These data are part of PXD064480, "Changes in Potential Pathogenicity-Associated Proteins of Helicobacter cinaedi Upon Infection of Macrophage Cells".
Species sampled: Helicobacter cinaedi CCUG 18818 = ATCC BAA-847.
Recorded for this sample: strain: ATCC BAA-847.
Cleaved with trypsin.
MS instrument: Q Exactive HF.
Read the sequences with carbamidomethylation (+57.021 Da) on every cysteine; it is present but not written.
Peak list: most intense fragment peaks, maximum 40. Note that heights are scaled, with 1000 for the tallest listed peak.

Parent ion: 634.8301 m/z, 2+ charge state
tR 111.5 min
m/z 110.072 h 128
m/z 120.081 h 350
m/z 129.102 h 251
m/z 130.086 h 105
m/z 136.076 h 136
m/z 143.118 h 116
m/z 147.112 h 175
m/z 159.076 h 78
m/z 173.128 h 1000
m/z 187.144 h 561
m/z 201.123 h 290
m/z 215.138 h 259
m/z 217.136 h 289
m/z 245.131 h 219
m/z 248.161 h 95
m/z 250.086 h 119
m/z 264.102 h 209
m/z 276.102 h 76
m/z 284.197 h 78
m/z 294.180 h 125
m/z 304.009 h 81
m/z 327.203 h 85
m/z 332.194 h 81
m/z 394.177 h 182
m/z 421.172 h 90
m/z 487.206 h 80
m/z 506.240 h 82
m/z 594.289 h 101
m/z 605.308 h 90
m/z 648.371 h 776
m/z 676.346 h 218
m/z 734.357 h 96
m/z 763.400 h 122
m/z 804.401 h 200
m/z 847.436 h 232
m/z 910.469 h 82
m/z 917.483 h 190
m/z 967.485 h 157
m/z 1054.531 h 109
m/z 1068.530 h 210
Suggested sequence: SITGFDPSGIFK - 0.90
Chemical formula: C59H89N13O18
Theoretical neutral mass: 1267.6449 Da
Precursor error: +0.6 ppm
Bonds covered: 7 of 11
Observed mass: 1267.646 Da
Fragment matches: F immonium at 120.08; y1-H2O at 129.10; y1-NH3 at 130.09; y1 at 147.11; internal-TG at 159.08; a2 at 173.13; internal-IT-CO at 187.14; b2 at 201.12; internal-IT at 215.14; y2 at 294.18; internal-TGFD at 421.17; y6 at 648.37; y7 at 763.40; y8 at 910.47; y9 at 967.49; y10 at 1068.53